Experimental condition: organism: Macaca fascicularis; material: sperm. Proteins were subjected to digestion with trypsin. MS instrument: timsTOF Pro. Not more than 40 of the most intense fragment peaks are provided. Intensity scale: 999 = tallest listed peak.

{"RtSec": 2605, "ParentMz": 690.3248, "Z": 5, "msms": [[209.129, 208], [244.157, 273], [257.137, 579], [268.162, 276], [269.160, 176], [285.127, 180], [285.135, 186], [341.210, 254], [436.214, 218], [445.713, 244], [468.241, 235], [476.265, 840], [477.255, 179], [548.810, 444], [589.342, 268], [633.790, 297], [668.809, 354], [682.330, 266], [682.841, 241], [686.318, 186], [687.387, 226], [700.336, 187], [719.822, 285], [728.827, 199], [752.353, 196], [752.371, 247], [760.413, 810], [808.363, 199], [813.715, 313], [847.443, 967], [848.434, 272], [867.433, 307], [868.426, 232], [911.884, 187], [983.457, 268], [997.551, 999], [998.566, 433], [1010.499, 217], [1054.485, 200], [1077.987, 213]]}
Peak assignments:
847.443: y_8
476.265: y_4
760.413: y_7
257.137: a_2
633.790: b_11++
589.342: y_5
752.371: b_7
468.241: int(PEAGI)
436.214: b_8-H2O++
1010.499: y_9
285.135: b_2
Sequence: HFPEAGIHYVDSTTGDGKPLAEDYSGNISLEK - 0.60
Measured neutral mass: 3446.588 Da